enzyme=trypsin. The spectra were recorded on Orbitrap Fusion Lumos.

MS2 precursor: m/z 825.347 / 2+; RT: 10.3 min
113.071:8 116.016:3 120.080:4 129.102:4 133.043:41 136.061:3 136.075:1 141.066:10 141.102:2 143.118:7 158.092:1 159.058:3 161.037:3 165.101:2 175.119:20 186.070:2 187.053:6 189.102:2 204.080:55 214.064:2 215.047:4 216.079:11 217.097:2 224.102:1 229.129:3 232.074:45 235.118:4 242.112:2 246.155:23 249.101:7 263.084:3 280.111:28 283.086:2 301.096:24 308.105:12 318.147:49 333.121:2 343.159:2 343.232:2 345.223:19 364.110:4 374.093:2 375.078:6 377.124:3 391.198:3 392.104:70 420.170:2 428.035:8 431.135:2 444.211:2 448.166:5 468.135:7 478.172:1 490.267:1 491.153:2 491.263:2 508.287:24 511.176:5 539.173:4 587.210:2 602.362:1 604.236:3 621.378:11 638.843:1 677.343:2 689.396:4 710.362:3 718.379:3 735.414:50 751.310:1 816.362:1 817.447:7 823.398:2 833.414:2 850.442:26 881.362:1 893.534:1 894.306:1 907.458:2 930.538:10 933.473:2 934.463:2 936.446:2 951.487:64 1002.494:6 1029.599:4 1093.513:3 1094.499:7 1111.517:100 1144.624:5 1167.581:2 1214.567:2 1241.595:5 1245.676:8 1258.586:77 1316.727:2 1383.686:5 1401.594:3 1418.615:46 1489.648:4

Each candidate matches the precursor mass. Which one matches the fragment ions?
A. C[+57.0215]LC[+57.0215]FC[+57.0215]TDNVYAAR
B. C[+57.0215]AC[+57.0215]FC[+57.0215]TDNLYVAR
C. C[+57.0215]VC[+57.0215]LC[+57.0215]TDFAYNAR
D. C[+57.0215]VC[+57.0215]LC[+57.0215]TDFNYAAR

B. Matched ions (b and y): 3 for A, 14 for B, 3 for C and 3 for D.

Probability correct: 0.99
Peak labels:
120.080 imm F
133.043 a1
136.075 imm Y
158.092 y1-17
175.119 y1
204.080 a2
214.064 b2-18
229.129 y2-17
232.074 b2
246.155 y2
280.111 internal C[+57.0215]F-28
308.105 internal C[+57.0215]F
343.159 internal DNL
345.223 y3
364.110 a3
374.093 b3-18
391.198 internal NLY
392.104 b3
444.211 internal TDNL
468.135 internal C[+57.0215]FC[+57.0215]
490.267 internal NLYV
491.153 internal C[+57.0215]TDN
491.263 y4-17
508.287 y4
511.176 a4
539.173 b4
718.379 y6-17
735.414 y6
833.414 y7-17
850.442 y7
933.473 y8-18
934.463 y8-17
951.487 y8
1093.513 y9-18
1094.499 y9-17
1111.517 y9
1258.586 y10
1401.594 y11-17
1418.615 y11
1489.648 y12
Probable second peptide in the scan: AC[+57.0215]TATDVLQSSAVVAR (2+), giving b3 333.121, y6 602.362, y7 689.396, y8 817.447, y9 930.538, y10 1029.599, y11 1144.624, y12 1245.676